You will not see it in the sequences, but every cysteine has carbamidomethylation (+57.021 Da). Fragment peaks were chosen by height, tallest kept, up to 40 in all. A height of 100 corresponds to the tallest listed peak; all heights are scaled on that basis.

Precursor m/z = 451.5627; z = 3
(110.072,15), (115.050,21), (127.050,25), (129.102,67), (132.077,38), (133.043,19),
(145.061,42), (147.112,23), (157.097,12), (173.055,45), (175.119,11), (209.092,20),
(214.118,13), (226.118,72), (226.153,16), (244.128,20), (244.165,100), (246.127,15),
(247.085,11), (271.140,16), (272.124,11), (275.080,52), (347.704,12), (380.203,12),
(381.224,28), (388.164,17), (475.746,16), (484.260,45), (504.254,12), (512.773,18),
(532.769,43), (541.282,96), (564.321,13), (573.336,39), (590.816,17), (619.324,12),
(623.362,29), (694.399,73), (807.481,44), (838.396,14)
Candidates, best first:
1) DGVNCLAK(gg)HPK | 99%
Chemical formula: C56H93N19O18S
Theoretical neutral mass: 1351.6667 Da
Precursor error: -0.3 ppm
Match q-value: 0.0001
From protein: DDB1- and CUL4-associated factor 13 (Dcaf13, Q6PAC3)
Protein positions: 67-77
Organism: Mus musculus
Precursor neutral mass: 1351.666 Da
Residues whose order the peaks leave open: none
Annotation: H immonium at 110.072; y1-H2O at 129.102; C(cam) immonium at 133.043; a2 at 145.061; y1 at 147.112; int(GV) at 157.097; b2 at 173.055; int(VN) at 214.118; y2-H2O at 226.153; a3 at 244.128; y2 at 244.165; int(NC-CO) at 247.085; int(GVN) at 271.140; b3 at 272.124; int(NC) at 275.080; y5^2 at 347.704; int(K(gg)H) at 380.203; y3 at 381.224; int(NCL) at 388.164; y7-NH3^2 at 475.746; y7^2 at 484.260; y8-NH3^2 at 532.769; y8^2 at 541.282; int(LAK(gg)H) at 564.321; y9^2 at 590.816; y10^2 at 619.324; y4 at 623.362; y5 at 694.399; y6 at 807.481

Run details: In terms of species, the sample is from Mus musculus. The study profiles protein ubiquitination in mouse macrophages polarized by different stimuli. Macrophages treated with PBS (control), LPS (pro-inflammatory) or IL-4 (alternative stimulation) were subjected to ubiquitin-remnant (K-ε-GG) peptide enrichment and label-free LC-MS/MS, one run per condition. Sample conditions: material: macrophages; treatment: lipopolysaccharide; extract: K-ε-GG ubiquitin remnant peptide enrichment. The proteins were cleaved with trypsin. Spectra from Q Exactive, fragmentation method HCD.